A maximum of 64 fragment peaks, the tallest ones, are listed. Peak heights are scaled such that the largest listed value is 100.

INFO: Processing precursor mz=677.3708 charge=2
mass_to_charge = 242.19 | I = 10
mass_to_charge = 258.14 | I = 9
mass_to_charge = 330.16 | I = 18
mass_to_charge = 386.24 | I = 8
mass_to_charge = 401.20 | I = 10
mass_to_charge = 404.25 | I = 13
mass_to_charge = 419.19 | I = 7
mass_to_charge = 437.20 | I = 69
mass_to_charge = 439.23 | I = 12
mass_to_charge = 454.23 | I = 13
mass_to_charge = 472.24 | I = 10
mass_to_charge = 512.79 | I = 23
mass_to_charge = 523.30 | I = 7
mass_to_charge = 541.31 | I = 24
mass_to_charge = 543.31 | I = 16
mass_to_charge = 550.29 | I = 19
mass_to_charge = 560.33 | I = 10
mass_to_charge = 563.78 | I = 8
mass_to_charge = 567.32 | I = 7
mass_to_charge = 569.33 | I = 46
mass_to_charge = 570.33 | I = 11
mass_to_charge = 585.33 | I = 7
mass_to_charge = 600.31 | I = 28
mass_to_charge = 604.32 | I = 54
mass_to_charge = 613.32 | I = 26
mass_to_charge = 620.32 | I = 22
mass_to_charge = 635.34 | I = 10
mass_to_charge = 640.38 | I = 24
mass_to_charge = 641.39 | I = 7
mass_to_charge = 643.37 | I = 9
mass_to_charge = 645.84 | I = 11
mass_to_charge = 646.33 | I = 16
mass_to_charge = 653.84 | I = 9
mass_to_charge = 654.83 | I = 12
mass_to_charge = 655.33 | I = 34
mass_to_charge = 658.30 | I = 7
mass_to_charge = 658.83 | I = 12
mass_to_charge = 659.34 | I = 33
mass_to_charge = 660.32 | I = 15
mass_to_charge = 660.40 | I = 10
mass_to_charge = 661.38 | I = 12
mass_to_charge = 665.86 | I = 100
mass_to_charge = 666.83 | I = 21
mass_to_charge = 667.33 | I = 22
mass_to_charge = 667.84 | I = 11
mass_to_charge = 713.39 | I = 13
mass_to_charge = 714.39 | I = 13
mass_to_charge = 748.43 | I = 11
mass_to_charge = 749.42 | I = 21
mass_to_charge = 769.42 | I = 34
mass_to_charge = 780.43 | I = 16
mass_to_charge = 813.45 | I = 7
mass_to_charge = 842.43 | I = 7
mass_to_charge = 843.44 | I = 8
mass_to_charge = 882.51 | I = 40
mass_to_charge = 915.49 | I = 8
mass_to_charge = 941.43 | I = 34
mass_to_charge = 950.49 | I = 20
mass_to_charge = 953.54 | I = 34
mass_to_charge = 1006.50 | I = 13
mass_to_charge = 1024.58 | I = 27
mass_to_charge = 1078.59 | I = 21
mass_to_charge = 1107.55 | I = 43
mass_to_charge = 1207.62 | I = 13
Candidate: SEIAALEVHKEK [0.99]
Modified residues: none
Chemical formula: C59H100N16O20
Precursor mass error: -2.2 ppm
Share of listed intensity explained: 36%
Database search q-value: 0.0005
Order not shown by the fragments: S1-E2
Assignments: 404.25 [y3], 541.31 [y4], 640.38 [y5], 769.42 [y6], 882.51 [y7], 953.54 [y8], 1024.58 [y9], 512.79 [y9²⁺], 569.33 [y10²⁺], 330.16 [b3], 401.20 [b4], 472.24 [b5], 950.49 [b9], 1078.59 [b10], 604.32 [b11²⁺], 258.14 [y2-H2O], 386.24 [y3-H2O], 523.30 [y4-H2O], 560.33 [y10-H2O²⁺], 454.23 [b5-H2O], 567.32 [b6-H2O]

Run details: Recorded for this sample: organism: acid mine drainage microbial community; material: biofilm; time: time point 0; setting: laboratory bioreactor, 40 °C, aerobic. Enzymatic digestion was performed using trypsin. The spectra come from LTQ Orbitrap Velos, and fragmentation was by CID.